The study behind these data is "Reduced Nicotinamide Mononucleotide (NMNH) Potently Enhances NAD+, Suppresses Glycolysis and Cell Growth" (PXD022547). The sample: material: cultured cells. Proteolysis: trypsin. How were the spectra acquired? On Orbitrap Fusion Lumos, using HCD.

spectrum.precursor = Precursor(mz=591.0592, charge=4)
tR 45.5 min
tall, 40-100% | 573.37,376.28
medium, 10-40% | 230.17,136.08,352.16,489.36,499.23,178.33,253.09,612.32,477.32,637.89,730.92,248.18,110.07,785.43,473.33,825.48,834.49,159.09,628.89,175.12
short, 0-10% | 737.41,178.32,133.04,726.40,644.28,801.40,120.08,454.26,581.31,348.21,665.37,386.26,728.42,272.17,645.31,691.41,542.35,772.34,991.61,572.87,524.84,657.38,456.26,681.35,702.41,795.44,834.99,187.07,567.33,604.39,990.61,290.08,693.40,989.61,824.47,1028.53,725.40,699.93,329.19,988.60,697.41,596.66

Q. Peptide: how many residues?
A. Peptide length = 16 residues.

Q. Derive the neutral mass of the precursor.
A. It is 2360.208 Da, since (m/z − 1.00728) × 4 gives that value.

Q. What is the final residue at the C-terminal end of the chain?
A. That is lysine (K).

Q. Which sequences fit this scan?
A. DHVFLC[Carbamidomethyl]EGEEPK[TMT6plex]SDLK[TMT6plex]
Probability correct: 0.99
Also possible: n/a

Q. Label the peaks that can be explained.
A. 110.07: H immonium; 120.08: F immonium; 133.04: C(cam) immonium; 187.07: int. EG; 230.17: whole tag; 253.09: b2; 290.08: int. C[Carbamidomethyl]E; 352.16: b3; 376.28: y1; 489.36: y2; 499.23: b4; 524.84: y5²⁺; 542.35: int. PK[TMT6plex]S; 573.37: y6²⁺; 604.39: y3; 612.32: b5; 628.89: y7-H2O²⁺; 637.89: y7²⁺; 657.38: int. PK[TMT6plex]SD; 691.41: y4; 693.40: y8-H2O²⁺; 702.41: y8²⁺; 730.92: y9²⁺; 772.34: b6; 795.44: y10²⁺

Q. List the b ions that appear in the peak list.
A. b2, b3, b4, b5 and b6.

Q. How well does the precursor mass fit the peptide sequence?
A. The deviation from the calculated m/z of 591.0595 is -0.5 ppm.

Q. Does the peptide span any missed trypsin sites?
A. Missed after K12; count 1.

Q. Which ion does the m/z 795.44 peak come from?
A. Identity of m/z 795.44: y10²⁺ - the last 10 residues (EGEEPKSDLK), charge 2+.